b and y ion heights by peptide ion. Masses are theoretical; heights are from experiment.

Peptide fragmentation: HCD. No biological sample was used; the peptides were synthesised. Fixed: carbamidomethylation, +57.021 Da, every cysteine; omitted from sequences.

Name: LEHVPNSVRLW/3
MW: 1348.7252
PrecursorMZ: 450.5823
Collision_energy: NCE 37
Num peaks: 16
205.097 11 y1
243.134 2 b2
318.181 7 y2
345.682 1 b6^2+
380.193 100 b3
436.243 2 y7^2+
474.282 58 y3
479.261 28 b4
554.307 7 y9^2+
573.351 29 y4
576.314 2 b5
660.383 44 y5
690.357 1 b6
774.426 16 y6
871.478 21 y7
970.547 3 y8

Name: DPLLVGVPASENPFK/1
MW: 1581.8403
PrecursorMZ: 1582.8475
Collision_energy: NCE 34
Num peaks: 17
213.087 2 b2
294.181 2 y2
326.171 21 b3
391.234 14 y3
439.255 20 b4
505.277 15 y4
538.324 12 b5
595.345 37 b6
634.320 4 y5
694.413 23 b7
721.352 11 y6
889.441 100 y8
988.510 5 y9
1045.531 19 y10
1144.600 6 y11
1257.684 3 y12
1467.821 9 y14

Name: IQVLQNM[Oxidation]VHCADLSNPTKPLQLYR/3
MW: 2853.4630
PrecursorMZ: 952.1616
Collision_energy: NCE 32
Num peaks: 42
175.119 14 y1
242.150 100 b2
338.182 5 y2
341.218 53 b3
395.235 2 y6^2+
451.266 6 y3
454.302 6 b4
459.282 5 y7^2+
558.332 20 y9^2+
579.325 6 y4
582.361 2 b5
615.354 5 y10^2+
658.870 5 y11^2+
692.409 3 y5
713.334 5 b12^2+
715.412 6 y12^2+
772.925 2 y13^2+
789.462 98 y6
808.444 3 y14^2+
843.439 3 b7
888.459 10 y15^2+
917.557 12 y7
956.989 21 y16^2+
1006.523 7 y17^2+
1018.604 9 y8
1079.567 2 b9
1080.040 5 y18^2+
1115.657 40 y9
1137.062 6 y19^2+
1138.580 2 b20^2+
1201.091 8 y20^2+
1229.700 8 y10
1257.633 13 y21^2+
1307.167 9 y22^2+
1316.732 12 y11
1425.661 1 b12
1429.816 7 y12
1544.843 4 y13
1615.880 6 y14
1739.820 2 b15
1775.911 4 y15
1912.970 3 y16

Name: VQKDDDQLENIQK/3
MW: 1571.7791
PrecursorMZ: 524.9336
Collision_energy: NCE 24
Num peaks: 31
147.113 20 y1
228.134 27 b2
251.653 1 y4^2+
275.171 10 y2
293.645 2 b5^2+
316.174 2 y5^2+
351.159 17 b6^2+
356.229 1 b3
372.716 14 y6^2+
388.255 5 y3
415.188 38 b7^2+
436.745 4 y7^2+
471.256 2 b4
471.730 16 b8^2+
502.298 35 y4
536.251 9 b9^2+
586.283 5 b5
593.273 12 b10^2+
631.341 100 y5
649.815 9 b11^2+
673.333 80 y11^2+
701.310 12 b6
713.844 5 b12^2+
737.363 50 y12^2+
744.425 60 y6
829.369 35 b7
872.484 6 y7
942.453 4 b8
1071.495 3 b9
1185.538 3 b10
1217.564 1 y10

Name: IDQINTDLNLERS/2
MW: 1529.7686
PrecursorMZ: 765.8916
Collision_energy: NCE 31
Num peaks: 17
229.118 17 b2
262.151 12 y2
357.177 81 b3
391.194 13 y3
470.261 7 b4
504.278 10 y4
584.304 3 b5
618.321 21 y5
731.405 30 y6
800.378 2 b7
846.432 27 y7
947.479 36 y8
1027.505 3 b9
1061.522 100 y9
1174.606 36 y10
1302.665 5 y11
1417.692 9 y12

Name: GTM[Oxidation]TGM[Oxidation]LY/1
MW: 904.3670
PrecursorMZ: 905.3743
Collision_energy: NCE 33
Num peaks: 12
159.076 6 b2
182.081 3 y1
295.165 31 y2
306.112 100 b3
407.159 15 b4
442.201 24 y3
464.181 22 b5
499.222 8 y4
600.270 15 y5
611.216 20 b6
724.300 7 b7
747.305 5 y6

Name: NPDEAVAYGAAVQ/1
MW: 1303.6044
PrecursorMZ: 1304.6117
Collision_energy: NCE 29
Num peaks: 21
147.076 8 y1
212.103 7 b2
246.145 12 y2
317.182 6 y3
327.130 5 b3
388.219 3 y4
445.241 5 y5
456.173 32 b4
527.210 99 b5
608.304 22 y6
626.278 100 b6
679.341 22 y7
697.315 91 b7
778.409 3 y8
849.446 1 y9
860.378 39 b8
917.400 27 b9
988.437 34 b10
1059.474 33 b11
1158.543 10 b12
1190.569 3 y12

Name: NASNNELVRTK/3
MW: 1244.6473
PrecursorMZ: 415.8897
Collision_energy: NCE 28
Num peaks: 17
147.113 21 y1
186.087 19 b2
202.634 5 y3^2+
248.160 5 y2
252.169 12 y4^2+
273.119 2 b3
308.711 12 y5^2+
373.232 8 y6^2+
404.262 20 y3
430.253 20 y7^2+
487.275 38 y8^2+
503.330 42 y4
530.791 100 y9^2+
566.309 43 y10^2+
616.414 31 y5
745.457 12 y6
859.500 9 y7

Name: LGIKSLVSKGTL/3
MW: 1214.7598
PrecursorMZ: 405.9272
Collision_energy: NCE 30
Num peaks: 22
132.102 13 y1
171.113 19 b2
233.150 8 y2
253.153 2 y5^2+
284.197 4 b3
290.171 2 y3
302.687 4 y6^2+
412.292 5 b4
418.266 25 y4
466.792 42 y9^2+
492.316 3 b10^2+
499.324 21 b5
505.298 100 y5
523.334 6 y10^2+
542.840 8 b11^2+
551.845 44 y11^2+
604.366 38 y6
612.408 39 b6
711.476 3 b7
717.451 14 y7
804.483 35 y8
932.578 11 y9

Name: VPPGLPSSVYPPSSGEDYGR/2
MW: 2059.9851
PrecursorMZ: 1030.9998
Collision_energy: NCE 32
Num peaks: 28
175.119 3 y1
197.128 28 b2
232.140 2 y2
294.181 2 b3
351.203 12 b4
395.204 34 y3
464.287 36 b5
510.231 4 y4
532.736 5 y10^2+
561.340 1 b6
696.295 3 y6
735.404 7 b8
799.360 3 y15^2+
834.472 5 b9
870.359 2 y8
932.939 6 y18^2+
967.412 7 y9
981.466 100 y19^2+
997.535 6 b10
1064.464 66 y10
1227.528 24 y11
1326.596 6 y12
1413.628 5 y13
1500.660 5 y14
1597.713 65 y15
1710.797 1 y16
1767.818 4 y17
1864.871 23 y18

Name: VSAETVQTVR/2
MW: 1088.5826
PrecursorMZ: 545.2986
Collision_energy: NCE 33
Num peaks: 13
175.119 19 y1
187.108 28 b2
258.145 4 b3
274.187 8 y2
375.235 16 y3
452.248 4 y8^2+
488.235 5 b5
503.294 41 y4
602.362 38 y5
703.410 95 y6
832.452 65 y7
903.489 100 y8
990.521 90 y9

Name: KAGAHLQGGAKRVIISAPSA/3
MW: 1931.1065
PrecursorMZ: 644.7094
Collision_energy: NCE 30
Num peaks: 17
177.087 4 y2
274.140 64 y3
345.177 4 y4
353.703 1 b7^2+
465.257 3 b5
510.291 1 b11^2+
578.341 2 b6
637.876 2 b13^2+
694.418 7 b14^2+
706.399 1 b7
750.960 11 b15^2+
794.476 12 b16^2+
802.965 1 y16^2+
829.994 100 b17^2+
866.995 3 y18^2+
902.513 4 y19^2+
922.037 2 b19^2+

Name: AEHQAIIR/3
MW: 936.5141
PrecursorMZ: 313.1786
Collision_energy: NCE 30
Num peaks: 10
175.119 64 y1
233.606 3 b4^2+
288.203 100 y2
338.146 16 b3
369.224 24 y6^2+
401.287 36 y3
466.204 20 b4
472.324 47 y4
537.242 14 b5
600.383 56 y5

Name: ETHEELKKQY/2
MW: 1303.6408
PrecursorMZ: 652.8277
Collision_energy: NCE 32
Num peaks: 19
182.081 7 y1
231.098 2 b2
310.140 25 y2
368.156 36 b3
438.235 42 y3
497.199 24 b4
498.261 13 b8^2+
537.783 100 y8^2+
562.291 66 b9^2+
566.330 18 y4
588.306 35 y9^2+
626.242 30 b5
679.414 13 y5
739.326 28 b6
808.456 21 y6
867.421 14 b7
937.499 33 y7
995.516 18 b8
1074.558 6 y8